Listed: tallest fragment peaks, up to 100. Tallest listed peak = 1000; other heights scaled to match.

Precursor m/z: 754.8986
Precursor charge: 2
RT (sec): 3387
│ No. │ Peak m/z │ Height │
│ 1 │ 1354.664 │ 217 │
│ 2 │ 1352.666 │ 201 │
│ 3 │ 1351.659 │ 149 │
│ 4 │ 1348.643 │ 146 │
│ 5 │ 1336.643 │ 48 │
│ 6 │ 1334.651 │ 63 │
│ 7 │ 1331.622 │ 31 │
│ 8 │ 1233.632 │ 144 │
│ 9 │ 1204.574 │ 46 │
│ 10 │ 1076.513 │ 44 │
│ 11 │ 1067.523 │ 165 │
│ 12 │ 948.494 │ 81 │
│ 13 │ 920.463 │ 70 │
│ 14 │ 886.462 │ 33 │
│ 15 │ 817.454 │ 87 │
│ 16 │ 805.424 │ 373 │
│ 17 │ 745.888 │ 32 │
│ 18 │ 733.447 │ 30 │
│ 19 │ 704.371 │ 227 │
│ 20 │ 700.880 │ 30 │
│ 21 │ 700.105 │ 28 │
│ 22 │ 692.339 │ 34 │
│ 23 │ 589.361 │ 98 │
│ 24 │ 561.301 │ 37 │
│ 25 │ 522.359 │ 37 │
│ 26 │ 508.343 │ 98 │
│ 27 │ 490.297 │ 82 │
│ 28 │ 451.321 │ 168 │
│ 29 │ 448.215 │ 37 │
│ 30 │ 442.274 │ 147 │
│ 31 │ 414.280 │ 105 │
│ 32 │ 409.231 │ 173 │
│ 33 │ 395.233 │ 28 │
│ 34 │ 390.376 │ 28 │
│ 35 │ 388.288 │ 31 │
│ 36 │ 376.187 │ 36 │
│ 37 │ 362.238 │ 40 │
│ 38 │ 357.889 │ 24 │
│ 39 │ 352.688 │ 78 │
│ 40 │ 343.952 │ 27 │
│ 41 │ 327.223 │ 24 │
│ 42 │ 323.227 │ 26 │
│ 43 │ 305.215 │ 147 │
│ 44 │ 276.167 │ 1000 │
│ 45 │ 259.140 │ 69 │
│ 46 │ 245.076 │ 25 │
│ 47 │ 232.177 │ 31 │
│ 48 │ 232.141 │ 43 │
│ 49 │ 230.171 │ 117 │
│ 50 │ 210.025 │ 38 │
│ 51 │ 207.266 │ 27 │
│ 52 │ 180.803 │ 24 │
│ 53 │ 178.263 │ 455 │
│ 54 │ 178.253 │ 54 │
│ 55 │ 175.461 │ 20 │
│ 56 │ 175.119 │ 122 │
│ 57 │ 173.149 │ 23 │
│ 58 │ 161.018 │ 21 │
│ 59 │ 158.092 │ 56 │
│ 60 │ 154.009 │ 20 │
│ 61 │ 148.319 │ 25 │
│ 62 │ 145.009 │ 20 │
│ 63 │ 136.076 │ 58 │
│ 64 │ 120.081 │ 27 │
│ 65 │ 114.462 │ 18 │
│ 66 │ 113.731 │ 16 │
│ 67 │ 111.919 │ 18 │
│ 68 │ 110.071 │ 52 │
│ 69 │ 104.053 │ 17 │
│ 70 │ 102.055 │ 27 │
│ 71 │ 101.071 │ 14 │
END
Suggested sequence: (tmtpro)-HFDLMIGDTR
Confidence: 99%
PTMs: a TMTpro tag on the N-terminus
Chemical formula: C60[13C]7H106N16[15N]2O19S
Matched intensity: 48%
From protein: Transcription elongation factor, mitochondrial (Tefm, Q5SSK3)
Species: Mus musculus
Measured neutral mass: 1507.783 Da
Residues the ladder does not order: F2-D3, G7-D8
Assigned peaks: 104.053 is Imm-M, 110.071 is Imm-H, 120.081 is Imm-F, 158.092 is y1-NH3, 175.119 is y1, 259.140 is y2-NH3, 276.167 is y2, 305.215 is tag ion, 376.187 is internal FDL, 414.280 is a1, 442.274 is b1, 448.215 is y4, 561.301 is y5, 692.339 is y6, 704.371 is b3, 745.888 is precursor-H2O++, 805.424 is y7, 817.454 is b4, 948.494 is b5, 1067.523 is y9, 1233.632 is b8

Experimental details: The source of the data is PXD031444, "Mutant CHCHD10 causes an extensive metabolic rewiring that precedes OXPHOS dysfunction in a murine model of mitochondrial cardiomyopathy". The sample was obtained from Mus musculus. The sample: material: heart. Protease: trypsin. Fragmentation was carried out by HCD, with Orbitrap Fusion Lumos as the instrument.